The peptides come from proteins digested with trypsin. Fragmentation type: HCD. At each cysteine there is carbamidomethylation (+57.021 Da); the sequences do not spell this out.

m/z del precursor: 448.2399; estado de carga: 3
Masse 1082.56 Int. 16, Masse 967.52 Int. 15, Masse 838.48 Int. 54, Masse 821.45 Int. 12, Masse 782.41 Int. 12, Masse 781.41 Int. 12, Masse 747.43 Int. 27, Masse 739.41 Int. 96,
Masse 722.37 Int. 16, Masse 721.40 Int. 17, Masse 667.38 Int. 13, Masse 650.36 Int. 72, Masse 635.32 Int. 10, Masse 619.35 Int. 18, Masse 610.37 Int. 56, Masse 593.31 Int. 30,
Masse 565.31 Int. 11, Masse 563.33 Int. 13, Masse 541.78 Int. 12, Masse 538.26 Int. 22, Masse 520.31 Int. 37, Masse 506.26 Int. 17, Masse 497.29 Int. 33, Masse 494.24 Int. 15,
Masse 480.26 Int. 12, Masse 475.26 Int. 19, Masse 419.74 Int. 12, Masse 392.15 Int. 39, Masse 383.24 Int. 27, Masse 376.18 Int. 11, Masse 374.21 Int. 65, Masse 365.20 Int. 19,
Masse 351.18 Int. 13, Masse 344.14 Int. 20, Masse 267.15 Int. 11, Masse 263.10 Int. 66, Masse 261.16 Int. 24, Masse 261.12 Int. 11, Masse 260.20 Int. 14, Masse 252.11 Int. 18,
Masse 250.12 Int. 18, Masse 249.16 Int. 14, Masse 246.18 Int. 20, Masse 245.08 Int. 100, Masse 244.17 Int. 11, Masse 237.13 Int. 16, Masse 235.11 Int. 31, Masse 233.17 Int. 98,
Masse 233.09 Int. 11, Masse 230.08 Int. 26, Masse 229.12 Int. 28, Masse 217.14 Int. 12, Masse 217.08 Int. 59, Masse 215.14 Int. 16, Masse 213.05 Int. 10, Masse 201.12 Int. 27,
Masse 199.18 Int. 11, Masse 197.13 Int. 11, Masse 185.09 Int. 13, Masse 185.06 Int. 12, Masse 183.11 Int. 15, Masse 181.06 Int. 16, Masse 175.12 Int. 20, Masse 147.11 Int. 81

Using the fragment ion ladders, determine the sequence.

The precursor ion at m/z 448.2399 carries charge 3+, so its neutral mass is 1341.698 Da.

y ions in order from the C-terminus, measured from water plus a proton (19.018):
y1 147.11: +128.09 = K
y2 246.18: +99.07 = V
y3 383.24: +137.06 = H
y4 497.29: +114.05 = N
y5 610.37: +113.08 = L/I
y6 739.41: +129.04 = E
y7 838.48: +99.07 = V
y8 967.52: +129.04 = E
y9 1082.56: +115.04 = D
Gap between the last y ion and the whole peptide (MH+): 260.15 = a gap consistent with F + L/I

b series (read from the N-terminus; start 1.007, a proton):
b2 261.16: +260.15 = a gap consistent with F + L/I
b3 376.18: +115.02 = D

These steps get as far as [gap 260.15]DEVELNHVK, leaving the gaps open. L stands for leucine or isoleucine, which have the same mass.

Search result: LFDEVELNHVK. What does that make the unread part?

260.15 Da is LF, whose residues add up to 260.152.
Whole peptide: calculated 1341.693 Da, measured 1341.698.

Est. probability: 0.99
Interpreted peaks: 147.11 [y1] | 246.18 [y2] | 383.24 [y3] | 497.29 [y4] | 610.37 [y5] | 739.41 [y6] | 838.48 [y7] | 419.74 [y7²⁺] | 967.52 [y8] | 1082.56 [y9] | 541.78 [y9²⁺] | 261.16 [b2] | 376.18 [b3] | 480.26 [y4-NH3] | 721.40 [y6-H2O] | 821.45 [y7-NH3] | 475.26 [y8-H2O²⁺] | 233.17 [a2] | 344.14 [DEV internal] | 351.18 [NHV internal] | 365.20 [LNH internal] | 392.15 [FDE internal] | 494.24 [ELNH internal]